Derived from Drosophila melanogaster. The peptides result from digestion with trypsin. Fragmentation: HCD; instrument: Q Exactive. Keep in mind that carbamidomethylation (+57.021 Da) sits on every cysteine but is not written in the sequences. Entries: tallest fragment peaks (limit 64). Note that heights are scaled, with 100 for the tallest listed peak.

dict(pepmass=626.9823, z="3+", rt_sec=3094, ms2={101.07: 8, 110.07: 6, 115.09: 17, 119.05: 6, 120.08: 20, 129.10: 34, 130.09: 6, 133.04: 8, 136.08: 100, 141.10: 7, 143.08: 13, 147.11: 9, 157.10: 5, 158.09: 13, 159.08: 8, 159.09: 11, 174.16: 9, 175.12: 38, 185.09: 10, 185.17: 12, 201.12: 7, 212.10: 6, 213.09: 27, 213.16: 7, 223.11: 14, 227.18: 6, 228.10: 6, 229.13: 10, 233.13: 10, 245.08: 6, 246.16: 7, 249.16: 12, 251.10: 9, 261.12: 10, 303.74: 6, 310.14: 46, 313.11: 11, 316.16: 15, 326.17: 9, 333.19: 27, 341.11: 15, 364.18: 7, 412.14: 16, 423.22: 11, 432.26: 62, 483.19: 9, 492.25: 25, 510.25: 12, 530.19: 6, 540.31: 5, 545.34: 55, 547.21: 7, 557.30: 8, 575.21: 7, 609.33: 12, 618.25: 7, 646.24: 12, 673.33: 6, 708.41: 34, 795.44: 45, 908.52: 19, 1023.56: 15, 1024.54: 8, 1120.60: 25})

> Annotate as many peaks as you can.
y1 at 175.12; y2 at 246.16; y3 at 333.19; y4 at 432.26; y5 at 545.34; y6 at 708.41; y7 at 795.44; y8 at 908.52; y10 at 1120.60; y11++ at 609.33; b2 at 143.08; y1-NH3 at 158.09; y3-NH3 at 316.16; a2 at 115.09; a3 at 229.13; int(SA) at 159.08; int(PD-CO) at 185.09; int(IV-CO) at 185.17; int(LS) at 201.12; int(PD) at 213.09; int(IV) at 213.16; int(SY-CO) at 223.11; int(YP-CO) at 233.13; int(SY) at 251.10; int(YP) at 261.12; int(PPD) at 310.14; int(PDL) at 326.17; int(LSY) at 364.18; int(PPDL) at 423.22; Imm-Y at 136.08

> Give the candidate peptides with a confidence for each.
AANNGAYPPDLSYIVSAR, probability 0.99

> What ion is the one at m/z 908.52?
The ion y8 accounts for m/z 908.52: the last 8 residues (LSYIVSAR), charge 1+.

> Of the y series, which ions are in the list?
y1, y2, y3, y4, y5, y6, y7, y8, y10 and y11.

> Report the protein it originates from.
Cytochrome c1, heme protein, mitochondrial (Cyt-c1, Q9VRL0), residues 168 to 185.

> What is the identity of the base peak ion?
The signal at m/z 136.08 is annotated Imm-Y: the immonium ion of tyrosine.